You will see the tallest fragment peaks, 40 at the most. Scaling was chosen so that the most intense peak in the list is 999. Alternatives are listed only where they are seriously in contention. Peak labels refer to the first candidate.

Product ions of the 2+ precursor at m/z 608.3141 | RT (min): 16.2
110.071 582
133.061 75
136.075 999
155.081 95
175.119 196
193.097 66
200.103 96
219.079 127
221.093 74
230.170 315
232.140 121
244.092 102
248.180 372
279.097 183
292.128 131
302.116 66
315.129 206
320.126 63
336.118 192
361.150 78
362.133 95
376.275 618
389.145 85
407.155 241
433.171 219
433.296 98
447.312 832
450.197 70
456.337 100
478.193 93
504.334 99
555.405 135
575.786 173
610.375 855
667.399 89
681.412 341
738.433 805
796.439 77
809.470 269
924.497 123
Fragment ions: 376.275 = y1 | 447.312 = y2 | 610.375 = y3 | 681.412 = y4 | 738.433 = y5 | 809.470 = y6 | 924.497 = y7 | 292.128 = b3 | 407.155 = b4 | 478.193 = b5 | 389.145 = b4-H2O | 450.197 = a5 | 193.097 = internal-GY-CO | 200.103 = internal-AGA | 221.093 = internal-GY | 244.092 = internal-DAG | 279.097 = internal-YD | 315.129 = internal-DAGA | 336.118 = internal-GYD | 136.075 = imm(Y) | 230.170 = intact tag
Candidate: AGYDAGAYAK(+229.16) (prob. 99%)
Mods: a TMT 6/10/11-plex tag on K10
Formula: C52[13C]4H83N12[15N]O17
Explained intensity: 70%
Bonds covered: 7 of 9
Source protein: Chaperone protein ClpB (clpB, A0ABX6NDD3)
Position in protein: 53-62
Species: Oceanidesulfovibrio marinus
Order not fixed by the main ion series: A1-Y3

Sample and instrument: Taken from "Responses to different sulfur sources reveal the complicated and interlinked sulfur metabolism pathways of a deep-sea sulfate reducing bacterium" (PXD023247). Organism(s): Oceanidesulfovibrio marinus. Proteins were digested with trypsin. Note that the data were acquired on Q Exactive Plus with HCD fragmentation.